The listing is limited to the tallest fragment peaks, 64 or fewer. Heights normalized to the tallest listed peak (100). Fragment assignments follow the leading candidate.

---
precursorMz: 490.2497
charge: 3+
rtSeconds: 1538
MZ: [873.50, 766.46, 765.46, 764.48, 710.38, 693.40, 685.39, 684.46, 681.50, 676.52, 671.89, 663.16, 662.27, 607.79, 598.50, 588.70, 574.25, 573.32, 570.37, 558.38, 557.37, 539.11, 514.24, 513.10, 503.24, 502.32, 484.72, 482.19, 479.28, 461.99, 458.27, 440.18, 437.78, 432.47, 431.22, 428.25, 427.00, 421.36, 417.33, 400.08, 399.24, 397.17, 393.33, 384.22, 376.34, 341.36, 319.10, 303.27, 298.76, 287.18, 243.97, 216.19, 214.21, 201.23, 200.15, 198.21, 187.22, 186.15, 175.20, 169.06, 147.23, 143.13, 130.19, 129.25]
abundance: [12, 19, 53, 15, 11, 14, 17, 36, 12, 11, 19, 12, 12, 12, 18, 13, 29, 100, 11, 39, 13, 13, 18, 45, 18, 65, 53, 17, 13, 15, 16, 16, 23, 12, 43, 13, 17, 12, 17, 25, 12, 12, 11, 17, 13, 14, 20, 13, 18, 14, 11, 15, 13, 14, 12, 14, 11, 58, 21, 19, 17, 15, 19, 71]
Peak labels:
y1 175.20
y2 303.27
b6++ 341.36
b3 400.08
y3 431.22
y4 502.32
y4 M+1 503.24
b4 513.10
b4 M+1 514.24
y5 573.32
y5 M+1 574.25
Potential peptides:
1) FDHLPASQAAQQR: secure
Molecular formula: C63H97N21O20; Monoisotopic mass: 1467.7219 Da; Precursor error: +3.7 ppm; Bonds covered: 8 of 12; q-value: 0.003; Taxon: Methylorubrum extorquens; Measured neutral mass: 1467.727 Da

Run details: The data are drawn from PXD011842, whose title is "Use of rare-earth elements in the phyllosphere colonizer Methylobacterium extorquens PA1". Origin (species): Methylorubrum extorquens PA1. Proteins were digested with trypsin. Measured on Orbitrap Fusion (HCD). Fragment tolerance: 0.5 m/z.